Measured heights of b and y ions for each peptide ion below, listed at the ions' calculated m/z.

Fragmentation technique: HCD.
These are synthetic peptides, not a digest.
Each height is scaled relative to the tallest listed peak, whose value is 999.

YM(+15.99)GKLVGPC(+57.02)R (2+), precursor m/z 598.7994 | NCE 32
886.493 : 999 = y8+
489.224 : 809 = y4+
701.376 : 789 = y6+
588.292 : 679 = y5+
517.268 : 260 = y9++
175.119 : 240 = y1+
311.106 : 230 = b2+
443.750 : 120 = y8++
432.202 : 70 = y3+
708.375 : 70 = b6+
829.471 : 70 = y7+

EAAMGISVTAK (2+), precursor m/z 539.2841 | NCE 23
675.404 : 999 = y7+
505.298 : 559 = y5+
806.444 : 240 = y8+
272.124 : 200 = b3+
877.481 : 200 = y9+
403.726 : 170 = y8++
201.087 : 150 = b2+
618.382 : 150 = y6+
439.244 : 90 = y9++
319.198 : 80 = y3+
403.165 : 50 = b4+
418.266 : 50 = y4+
218.150 : 40 = y2+
147.113 : 30 = y1+
460.186 : 20 = b5+
474.763 : 20 = y10++
573.270 : 20 = b6+
948.518 : 10 = y10+

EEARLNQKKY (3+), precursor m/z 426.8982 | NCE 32
549.307 : 999 = b9++
310.176 : 628 = y2+
182.081 : 419 = y1+
510.801 : 419 = y8++
566.330 : 290 = y4+
438.271 : 210 = y3+
485.259 : 129 = b8++
575.322 : 129 = y9++
475.283 : 81 = y7++
969.511 : 81 = b8+
680.373 : 64 = y5+

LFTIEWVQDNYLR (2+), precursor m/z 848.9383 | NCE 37
1093.542 : 999 = y8+
565.309 : 819 = y4+
1222.585 : 799 = y9+
907.463 : 739 = y7+
261.160 : 649 = b2+
808.395 : 629 = y6+
362.207 : 410 = b3+
175.119 : 310 = y1+
680.336 : 260 = y5+
1335.669 : 230 = y10+
1436.717 : 220 = y11+
288.203 : 90 = y2+
451.266 : 90 = y3+
475.292 : 10 = b4+
604.334 : 10 = b5+

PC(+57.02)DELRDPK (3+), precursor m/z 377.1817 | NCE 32
244.166 : 999 = y2+
147.113 : 529 = y1+
443.690 : 380 = b7++
258.091 : 150 = b2+
373.118 : 80 = b3+
386.176 : 70 = b6++
502.160 : 60 = b4+
359.193 : 20 = y3+
628.378 : 20 = y5+
757.420 : 20 = y6+
872.447 : 20 = y7+
886.372 : 20 = b7+

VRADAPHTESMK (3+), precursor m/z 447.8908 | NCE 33
513.278 : 999 = b5+
442.241 : 849 = b4+
147.113 : 749 = y1+
532.760 : 639 = b10++
595.276 : 400 = y5+
489.244 : 360 = b9++
374.198 : 350 = b7++
610.331 : 260 = b6+
424.722 : 240 = b8++
365.185 : 210 = y3+
732.334 : 190 = y6+
278.153 : 170 = y2+
747.390 : 140 = b7+

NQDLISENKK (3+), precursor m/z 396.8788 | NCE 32
605.325 : 999 = y5+
303.166 : 539 = y5++
358.136 : 300 = b3+
389.251 : 280 = y3+
359.708 : 230 = y6++
718.409 : 230 = y6+
243.109 : 190 = b2+
518.293 : 150 = y4+
147.113 : 110 = y1+
275.208 : 110 = y2+
416.250 : 70 = y7++
471.220 : 70 = b4+
473.764 : 70 = y8++
195.129 : 50 = y3++
259.650 : 20 = y4++
831.493 : 20 = y7+

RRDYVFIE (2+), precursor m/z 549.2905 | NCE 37
419.222 : 999 = b6++
345.688 : 340 = b5++
296.154 : 280 = b4++
475.764 : 280 = b7++
837.437 : 260 = b6+
428.236 : 210 = b3+
148.060 : 200 = y1+
261.145 : 180 = y2+
690.368 : 130 = b5+
313.210 : 80 = b2+
408.213 : 40 = y3+
591.300 : 40 = b4+
941.473 : 20 = y7+
670.345 : 10 = y5+

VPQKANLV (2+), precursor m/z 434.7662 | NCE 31
385.232 : 999 = y7++
769.457 : 240 = y7+
544.345 : 170 = y5+
672.404 : 170 = y6+
118.086 : 110 = y1+
638.362 : 100 = b6+
231.170 : 70 = y2+
376.227 : 50 = b7++
751.446 : 50 = b7+
197.128 : 40 = b2+

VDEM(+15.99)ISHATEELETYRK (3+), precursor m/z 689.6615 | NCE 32
984.454 : 999 = y16++
696.367 : 937 = y5+
567.325 : 656 = y4+
732.360 : 656 = y12++
926.941 : 624 = y15++
862.420 : 500 = y14++
215.103 : 468 = b2+
788.902 : 406 = y13++
809.452 : 406 = y6+
405.229 : 343 = y6++
147.113 : 312 = y1+
629.766 : 281 = b11++
938.494 : 281 = y7+
1168.584 : 281 = y9+
1067.537 : 187 = y8+
1258.526 : 187 = b11+
344.145 : 125 = b3+
1239.622 : 125 = y10+
284.166 : 94 = y4++
466.277 : 94 = y3+
491.181 : 94 = b4+
584.796 : 94 = y9++
348.687 : 62 = y5++
620.314 : 62 = y10++